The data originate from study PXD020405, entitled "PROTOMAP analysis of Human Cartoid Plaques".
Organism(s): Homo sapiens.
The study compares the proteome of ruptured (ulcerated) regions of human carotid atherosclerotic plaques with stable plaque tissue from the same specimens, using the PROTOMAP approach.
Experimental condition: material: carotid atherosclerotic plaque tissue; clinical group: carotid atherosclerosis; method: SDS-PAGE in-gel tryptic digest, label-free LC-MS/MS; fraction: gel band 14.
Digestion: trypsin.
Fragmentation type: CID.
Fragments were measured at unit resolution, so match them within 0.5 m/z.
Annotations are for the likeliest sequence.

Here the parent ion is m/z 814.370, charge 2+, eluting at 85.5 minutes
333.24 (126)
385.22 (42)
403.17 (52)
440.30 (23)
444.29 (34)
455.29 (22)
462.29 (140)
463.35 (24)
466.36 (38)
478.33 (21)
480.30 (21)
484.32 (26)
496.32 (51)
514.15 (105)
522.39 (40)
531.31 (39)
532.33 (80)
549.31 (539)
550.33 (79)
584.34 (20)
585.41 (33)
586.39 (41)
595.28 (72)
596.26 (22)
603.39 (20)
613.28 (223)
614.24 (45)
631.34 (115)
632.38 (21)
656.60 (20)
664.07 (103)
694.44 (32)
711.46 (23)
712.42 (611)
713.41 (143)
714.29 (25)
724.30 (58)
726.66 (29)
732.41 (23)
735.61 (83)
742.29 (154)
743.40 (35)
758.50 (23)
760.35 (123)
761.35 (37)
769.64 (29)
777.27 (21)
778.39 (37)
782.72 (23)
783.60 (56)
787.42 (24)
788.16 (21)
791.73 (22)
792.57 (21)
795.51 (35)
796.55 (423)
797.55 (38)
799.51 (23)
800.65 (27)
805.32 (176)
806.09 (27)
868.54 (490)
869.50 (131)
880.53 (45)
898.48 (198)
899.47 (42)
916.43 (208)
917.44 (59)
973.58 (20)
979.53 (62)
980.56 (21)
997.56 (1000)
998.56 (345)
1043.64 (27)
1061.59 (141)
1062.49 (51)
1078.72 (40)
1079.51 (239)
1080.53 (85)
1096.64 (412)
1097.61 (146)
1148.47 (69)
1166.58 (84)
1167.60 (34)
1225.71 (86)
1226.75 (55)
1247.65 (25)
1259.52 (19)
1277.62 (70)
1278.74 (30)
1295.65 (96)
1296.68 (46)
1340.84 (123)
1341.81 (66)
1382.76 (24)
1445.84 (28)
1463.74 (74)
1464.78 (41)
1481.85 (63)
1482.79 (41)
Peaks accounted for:
m/z 333.24: y3
m/z 385.22: b4-H2O
m/z 403.17: b4
m/z 444.29: y4-H2O
m/z 462.29: y4
m/z 463.35: y4 isotope
m/z 514.15: b5-H2O
m/z 531.31: y5-H2O
m/z 532.33: b5 or y5-NH3
m/z 549.31: y5
m/z 550.33: y5 isotope
m/z 603.39: a6
m/z 613.28: b6-H2O
m/z 614.24: b6-H2O isotope
m/z 631.34: b6
m/z 632.38: b6 isotope
m/z 694.44: y6-H2O
m/z 712.42: y6
m/z 713.41: y6 isotope
m/z 735.61: y12++
m/z 742.29: b7-H2O
m/z 743.40: b7-H2O isotope
m/z 760.35: b7
m/z 761.35: b7 isotope
m/z 805.32: precursor-H2O++
m/z 868.54: y7
m/z 869.50: y7 isotope
m/z 898.48: b8-H2O
m/z 916.43: b8
m/z 917.44: b8 isotope
m/z 979.53: y8-H2O
m/z 997.56: y8
m/z 998.56: y8 isotope
m/z 1061.59: b9-H2O
m/z 1079.51: b9
m/z 1080.53: b9 isotope
m/z 1096.64: y9
m/z 1097.61: y9 isotope
m/z 1148.47: b10-H2O
m/z 1166.58: b10
m/z 1167.60: b10 isotope
m/z 1225.71: y10
m/z 1226.75: y10 isotope
m/z 1277.62: b11-H2O
m/z 1278.74: b11-H2O isotope
m/z 1295.65: b11
m/z 1296.68: b11 isotope
m/z 1340.84: y11
m/z 1341.81: y11 isotope
m/z 1382.76: b12
m/z 1463.74: b13-H2O
First choice: GTEDEVEK[Formyl]YSESVK
Match confidence: probable
Formula: C68H106N16O30 | Theoretical neutral mass: 1626.7261 Da | Matched intensity: 79% | Cleavages seen: 11 of 13 | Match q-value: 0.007 | Source protein: Tropomyosin beta chain (TPM2, P07951) | Position in protein: 52-65 | Organism: Homo sapiens | Residues whose order the peaks leave open: G1-T2, V13-K14